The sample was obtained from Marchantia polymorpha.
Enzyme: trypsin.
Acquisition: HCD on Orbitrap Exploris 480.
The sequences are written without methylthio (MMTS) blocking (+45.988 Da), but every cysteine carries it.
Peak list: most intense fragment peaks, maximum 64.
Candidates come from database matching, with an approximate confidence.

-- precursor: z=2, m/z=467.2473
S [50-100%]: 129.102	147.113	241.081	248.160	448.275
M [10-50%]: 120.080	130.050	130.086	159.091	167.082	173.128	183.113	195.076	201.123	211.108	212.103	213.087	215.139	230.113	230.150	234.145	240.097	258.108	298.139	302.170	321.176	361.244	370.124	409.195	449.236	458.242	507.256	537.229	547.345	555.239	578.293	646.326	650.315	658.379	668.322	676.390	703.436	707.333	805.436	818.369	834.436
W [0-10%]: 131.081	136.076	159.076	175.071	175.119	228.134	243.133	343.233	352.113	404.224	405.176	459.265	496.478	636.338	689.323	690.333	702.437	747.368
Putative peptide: QEEVSLTK
Confidence: 99%
PTMs: none | Chemical formula: C39H68N10O16 | Theoretical neutral mass: 932.4815 Da | Bonds covered: 7 of 7 | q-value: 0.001 | Observed mass: 932.480 Da | Stretches of unproven order: none
Assignments: y1 at 147.113; y2 at 248.160; y3 at 361.244; y4 at 448.275; y5 at 547.345; y6 at 676.390; y7 at 805.436; b2 at 258.108; y1-H2O at 129.102; y1-NH3 at 130.086; y2-H2O at 230.150; y3-H2O at 343.233; y6-H2O at 658.379; b2-H2O at 240.097; b2-NH3 at 241.081; b3-NH3 at 370.124; b5-H2O at 555.239; b6-H2O at 668.322; a2 at 230.113; prec-H2O++ at 458.242; int SL-CO at 173.128; int SL-H2O at 183.113; int SL at 201.123; int LT at 215.139; int SLT at 302.170